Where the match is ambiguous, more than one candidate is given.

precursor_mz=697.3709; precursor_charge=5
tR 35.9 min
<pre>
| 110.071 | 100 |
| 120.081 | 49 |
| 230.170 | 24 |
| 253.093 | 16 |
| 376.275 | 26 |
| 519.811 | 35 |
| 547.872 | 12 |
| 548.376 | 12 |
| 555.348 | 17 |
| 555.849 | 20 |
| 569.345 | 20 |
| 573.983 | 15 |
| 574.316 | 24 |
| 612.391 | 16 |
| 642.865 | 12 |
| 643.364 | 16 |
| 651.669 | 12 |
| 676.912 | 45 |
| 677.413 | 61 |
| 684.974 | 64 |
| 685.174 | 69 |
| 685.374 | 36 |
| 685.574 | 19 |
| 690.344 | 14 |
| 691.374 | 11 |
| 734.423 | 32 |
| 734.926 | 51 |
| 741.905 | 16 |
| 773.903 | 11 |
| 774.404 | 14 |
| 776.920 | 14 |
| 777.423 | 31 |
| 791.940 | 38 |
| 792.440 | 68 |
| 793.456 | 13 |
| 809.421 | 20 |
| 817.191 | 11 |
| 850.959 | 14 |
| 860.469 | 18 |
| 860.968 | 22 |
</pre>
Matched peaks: 376.275 (y1), 547.872 (y5 2+), 612.391 (y6 2+), 676.912 (y7 2+), 734.423 (y8 2+), 791.940 (y9 2+), 860.469 (y10 2+), 573.983 (y10 3+), 519.811 (b7 2+), 569.345 (b8 2+), 642.865 (b9 2+), 110.071 (immonium H), 120.081 (immonium F), 230.170 (whole tag), 548.376 (y5 2+ isotope), 574.316 (y10 3+ isotope), 643.364 (b9 2+ isotope), 677.413 (y7 2+ isotope), 734.926 (y8 2+ isotope), 792.440 (y9 2+ isotope), 860.968 (y10 2+ isotope)
Call: [TMT6plex]-LVRPEVDVM[Oxidation]C[Carbamidomethyl]TAFHDN[Deamidated]EETFLK[TMT6plex]K[TMT6plex]
Reliability: highly likely
Not ruled out: none close
Modifications: a TMT 6/10/11-plex tag on the N-terminus, oxidation on M9, carbamidomethylation on C10, deamidation on N16, a TMT 6/10/11-plex tag on K22 and a TMT 6/10/11-plex tag on K23
Calculated mass: 3481.8194 Da
Mass error: -0.4 ppm
Explained intensity: 62%
Bond coverage: 10 of 22
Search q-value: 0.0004
From protein: Albumin (ALB, P02768)
Neutral mass: 3481.818 Da

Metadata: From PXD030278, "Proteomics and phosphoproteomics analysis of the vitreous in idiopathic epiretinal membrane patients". Organism of origin: Homo sapiens. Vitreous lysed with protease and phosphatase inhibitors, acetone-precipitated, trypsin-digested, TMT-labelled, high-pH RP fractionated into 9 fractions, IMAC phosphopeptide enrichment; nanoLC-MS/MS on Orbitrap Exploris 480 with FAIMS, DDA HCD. Conditions of this sample: material: vitreous humor. For digestion, trypsin was used. Instrument used: Orbitrap Exploris 480. Fragmentation used: HCD.